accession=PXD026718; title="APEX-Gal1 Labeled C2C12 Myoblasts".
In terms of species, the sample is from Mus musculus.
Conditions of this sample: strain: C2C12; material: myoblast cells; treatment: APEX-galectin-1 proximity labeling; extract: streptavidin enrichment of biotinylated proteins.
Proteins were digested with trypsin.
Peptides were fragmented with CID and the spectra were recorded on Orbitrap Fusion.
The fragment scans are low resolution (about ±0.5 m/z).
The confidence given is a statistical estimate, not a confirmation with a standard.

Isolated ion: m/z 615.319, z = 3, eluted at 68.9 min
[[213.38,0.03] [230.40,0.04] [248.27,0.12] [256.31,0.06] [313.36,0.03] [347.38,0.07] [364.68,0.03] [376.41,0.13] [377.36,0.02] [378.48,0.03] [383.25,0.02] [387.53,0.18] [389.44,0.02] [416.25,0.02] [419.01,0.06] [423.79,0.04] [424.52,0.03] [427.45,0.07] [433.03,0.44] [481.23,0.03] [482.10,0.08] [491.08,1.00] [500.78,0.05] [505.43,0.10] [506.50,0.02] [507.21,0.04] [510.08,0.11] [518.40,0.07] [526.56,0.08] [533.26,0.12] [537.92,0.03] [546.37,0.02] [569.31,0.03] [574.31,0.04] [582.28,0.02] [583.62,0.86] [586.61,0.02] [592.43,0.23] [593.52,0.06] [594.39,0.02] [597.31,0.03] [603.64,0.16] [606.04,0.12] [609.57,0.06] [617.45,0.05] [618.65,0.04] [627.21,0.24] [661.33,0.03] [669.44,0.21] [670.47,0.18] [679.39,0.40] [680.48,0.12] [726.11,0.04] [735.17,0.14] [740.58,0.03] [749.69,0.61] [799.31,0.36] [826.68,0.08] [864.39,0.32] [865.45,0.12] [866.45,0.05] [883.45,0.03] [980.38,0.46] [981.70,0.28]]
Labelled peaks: b2 (248.27) | b3 (347.38) | y1 (376.41) | y1 13C (377.36) | b5++ (433.03) | y7++ (491.08) | y2 (505.43) | y2 13C (506.50) | b4 (507.21) | b7++ (510.08) | y10+++ (533.26) | b8++ (583.62) | y3 (592.43) | y3 13C (593.52) | b9++ (627.21) | y8++ (669.44) | y4 (679.39) | y4 13C (680.48) | b11++ (735.17) | y9++ (749.69) | y10++ (799.31) | y5 (826.68) | b5 (864.39) | b5 13C (865.45) | y6 (883.45) | y7 (980.38)
Leading candidate: SC(cam)VC(cam)K(tmt)PGFSSEK(tmt)
Match confidence: near certain, 99%
Backbone bonds with an ion: 10 of 11
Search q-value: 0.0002
From protein: Adhesion G protein-coupled receptor E5 (Adgre5, Q9Z0M6)
Location: 46-57
Organism: Mus musculus
Residues whose order the peaks leave open: S1-C2